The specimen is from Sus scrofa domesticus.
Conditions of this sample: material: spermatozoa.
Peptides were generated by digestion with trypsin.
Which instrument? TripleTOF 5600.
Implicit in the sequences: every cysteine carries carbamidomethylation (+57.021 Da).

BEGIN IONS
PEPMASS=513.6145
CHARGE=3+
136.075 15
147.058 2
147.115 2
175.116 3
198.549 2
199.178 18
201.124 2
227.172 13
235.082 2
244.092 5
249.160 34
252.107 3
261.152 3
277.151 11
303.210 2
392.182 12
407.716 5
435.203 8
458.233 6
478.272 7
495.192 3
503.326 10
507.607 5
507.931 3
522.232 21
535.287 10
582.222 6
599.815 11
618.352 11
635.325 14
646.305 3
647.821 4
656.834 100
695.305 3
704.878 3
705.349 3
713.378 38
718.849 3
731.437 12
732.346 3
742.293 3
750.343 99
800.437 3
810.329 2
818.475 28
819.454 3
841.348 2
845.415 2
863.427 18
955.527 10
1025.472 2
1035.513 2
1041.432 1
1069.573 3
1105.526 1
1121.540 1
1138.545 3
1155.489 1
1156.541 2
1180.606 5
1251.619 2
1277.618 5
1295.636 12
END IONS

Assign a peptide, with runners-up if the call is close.
1) LLNENHSLDSIKR (prob. 99%)

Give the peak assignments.
175.116 [y1], 199.178 [a2], 201.124 [int SL], 227.172 [b2], 244.092 [int NE], 252.107 [int NH], 303.210 [y2], 478.272 [y8²⁺], 495.192 [int NENH], 503.326 [y4], 507.607 [prec-H2O³⁺], 507.931 [prec-NH3³⁺], 535.287 [y9²⁺], 599.815 [y10²⁺], 618.352 [y5], 647.821 [y11-H2O²⁺], 656.834 [y11²⁺], 713.378 [y12²⁺], 731.437 [y6], 818.475 [y7], 955.527 [y8], 1069.573 [y9], 1105.526 [b10-H2O], 1180.606 [y10-H2O], 1295.636 [y11-NH3]

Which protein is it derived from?
Tektin (TEKT5, A0A8D0SDI5), residues 163 to 175 (other genes whose proteins hold it: 1).

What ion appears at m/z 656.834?
The peak at m/z 656.834 is the ion y11²⁺, which here means the last 11 residues (NENHSLDSIKR), charge 2+.

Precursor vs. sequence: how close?
Since the calculated m/z is 513.6144, the error works out to +0.3 ppm.